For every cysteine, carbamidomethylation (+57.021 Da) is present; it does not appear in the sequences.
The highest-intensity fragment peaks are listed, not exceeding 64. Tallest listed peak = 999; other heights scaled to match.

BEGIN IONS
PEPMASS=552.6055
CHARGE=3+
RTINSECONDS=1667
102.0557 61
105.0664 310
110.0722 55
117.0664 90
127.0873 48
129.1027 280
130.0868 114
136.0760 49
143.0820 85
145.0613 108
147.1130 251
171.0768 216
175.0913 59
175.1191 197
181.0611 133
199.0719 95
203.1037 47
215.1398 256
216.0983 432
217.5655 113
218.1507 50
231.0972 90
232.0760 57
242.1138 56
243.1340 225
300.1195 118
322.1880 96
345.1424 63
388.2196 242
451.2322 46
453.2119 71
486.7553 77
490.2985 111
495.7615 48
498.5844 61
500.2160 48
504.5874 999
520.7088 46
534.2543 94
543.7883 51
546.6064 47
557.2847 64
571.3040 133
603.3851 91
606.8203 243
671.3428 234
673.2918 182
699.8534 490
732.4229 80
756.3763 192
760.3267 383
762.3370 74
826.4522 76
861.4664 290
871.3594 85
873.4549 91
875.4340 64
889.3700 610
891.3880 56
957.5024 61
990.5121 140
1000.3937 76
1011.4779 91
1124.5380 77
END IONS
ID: EQWVKDAMQHLDR
Confidence: 0.65
Alternative assignments: another sequence or form (0.35)
Neutral mass: 1654.795 Da
Ions assigned: {"y1": 175.1191, "y9^2": 557.2847, "y10^2": 606.8203, "y11^2": 699.8534, "b5": 671.3428, "a1": 102.0557, "parent-18^3": 546.6064, "immonium H": 110.0722}
Further peaks fit a co-eluting peptide: SQESGYYDR (2+, m/z 552.73): b2 216.0983, b3 345.1424, y3 453.2119, y5 673.2918, y6 760.3267, y7 889.3700

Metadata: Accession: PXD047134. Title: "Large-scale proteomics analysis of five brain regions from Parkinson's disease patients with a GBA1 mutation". The analysed material came from Homo sapiens. Sample conditions: material: brain tissue; clinical group: idiopathic Parkinson's disease. Enzymatic digestion was performed using trypsin. Acquisition details: instrument Q Exactive HF, fragmentation HCD.